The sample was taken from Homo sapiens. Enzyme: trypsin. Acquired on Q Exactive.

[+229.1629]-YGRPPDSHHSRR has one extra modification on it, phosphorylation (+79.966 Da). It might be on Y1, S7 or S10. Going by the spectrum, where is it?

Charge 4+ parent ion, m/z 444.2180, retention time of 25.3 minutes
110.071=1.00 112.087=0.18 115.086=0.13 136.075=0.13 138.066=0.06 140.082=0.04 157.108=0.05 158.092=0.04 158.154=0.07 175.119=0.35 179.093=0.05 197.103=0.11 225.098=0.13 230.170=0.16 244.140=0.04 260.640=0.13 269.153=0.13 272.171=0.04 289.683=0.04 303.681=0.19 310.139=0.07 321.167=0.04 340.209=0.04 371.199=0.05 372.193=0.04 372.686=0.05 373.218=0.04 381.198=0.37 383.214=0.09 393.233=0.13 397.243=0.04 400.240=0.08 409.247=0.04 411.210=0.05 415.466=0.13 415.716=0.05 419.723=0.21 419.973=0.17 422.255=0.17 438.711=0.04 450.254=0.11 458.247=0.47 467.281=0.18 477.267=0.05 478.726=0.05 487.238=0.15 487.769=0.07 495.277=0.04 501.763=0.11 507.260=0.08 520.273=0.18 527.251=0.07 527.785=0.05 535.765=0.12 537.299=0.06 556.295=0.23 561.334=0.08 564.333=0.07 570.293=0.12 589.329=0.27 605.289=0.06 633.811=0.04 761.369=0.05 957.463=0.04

[+229.1629]-YGRPPDSHHS[+79.9663]RR, with S10 as the site. What is seen for b7^2 at 501.763 and b8^2 at 570.293 fits S10 and does not fit S7. On the basis of b3^2 at 303.681, b1 at 393.233 and b6^2 at 458.247, the site that fits is S10, not Y1.

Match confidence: very high, 99%
Ions assigned: {"H immonium": 110.071, "b6^2": 458.247, "y6-98^2": 381.198, "y1": 175.119, "b3-17": 589.329, "prec-98^4": 419.723, "b3^2": 303.681, "R-17 immonium": 112.087, "a2": 422.255, "prec-98^4 iso1": 419.973, "intact tag": 230.170, "y8-98^2": 487.238, "int SH": 225.098, "b1": 393.233, "y4-98^2": 269.153, "Y immonium": 136.075, "b8^2": 570.293, "y9-98^2": 535.765, "int SH-28": 197.103, "b7^2": 501.763, "b2": 450.254, "y3-98": 400.240, "int PPD": 310.139, "y4-98": 537.299, "y1-18": 157.108, "y7-98^2": 438.711, "y1-17": 158.092}